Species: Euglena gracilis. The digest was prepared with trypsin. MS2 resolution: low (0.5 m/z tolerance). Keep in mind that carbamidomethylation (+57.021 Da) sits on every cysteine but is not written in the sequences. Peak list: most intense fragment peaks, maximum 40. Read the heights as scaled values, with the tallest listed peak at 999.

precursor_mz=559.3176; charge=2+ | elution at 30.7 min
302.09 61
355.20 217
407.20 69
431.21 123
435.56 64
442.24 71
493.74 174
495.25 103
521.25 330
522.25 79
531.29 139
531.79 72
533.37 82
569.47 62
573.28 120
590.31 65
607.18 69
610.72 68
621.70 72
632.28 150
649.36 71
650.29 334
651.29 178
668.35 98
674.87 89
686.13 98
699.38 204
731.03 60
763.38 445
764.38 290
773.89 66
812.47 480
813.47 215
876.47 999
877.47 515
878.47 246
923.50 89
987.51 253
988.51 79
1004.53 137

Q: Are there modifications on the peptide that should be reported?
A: Yes, as follows: oxidation on M7.

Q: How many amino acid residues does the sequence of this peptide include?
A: Peptide length = 9 residues.

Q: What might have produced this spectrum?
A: IQLLENM(ox)LK
How sure: 99%

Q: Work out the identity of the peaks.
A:
876.47,y(7)
877.47,y(7) 13C
763.38,y(6)
650.29,y(5)
521.25,y(4)
987.51,y(8)-NH3
355.20,b(3)
651.29,y(5) 13C
493.74,y(8)-H2O 2+
632.28,y(5)-H2O
1004.53,y(8)
988.51,y(8)-NH3 13C
522.25,y(4) 13C
407.20,y(3)

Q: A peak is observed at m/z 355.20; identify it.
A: The peak at m/z 355.20 is the ion b(3), which here means the first 3 residues (IQL), charge 1+.

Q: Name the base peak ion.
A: At m/z 876.47: y(7), corresponding to the last 7 residues (LLENMLK), charge 1+.

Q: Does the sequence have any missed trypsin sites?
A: None were missed.